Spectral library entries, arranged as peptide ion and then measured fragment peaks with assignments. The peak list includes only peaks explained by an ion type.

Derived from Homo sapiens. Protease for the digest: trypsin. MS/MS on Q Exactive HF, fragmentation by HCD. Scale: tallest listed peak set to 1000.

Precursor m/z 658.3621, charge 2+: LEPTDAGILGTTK
129.102   546 = y1-H2O; 130.086   181 = y1-NH3; 147.113   599 = y1; 215.139   829 = a2; 242.150   194 = int(AGI);
243.134   568 = b2; 314.135   354 = int(PTD); 406.229   473 = y4; 519.317   255 = y5; 537.296   564 = y11^2;
537.797   590 = y11^2 iso1; 632.399   221 = y6; 689.420   606 = y7; 760.463   359 = y8; 875.485   1000 = y9;
910.496   183 = b9; 976.531   545 = y10; 1055.573   288 = y11-H2O; 1073.586   655 = y11
Confidence in the match: 99%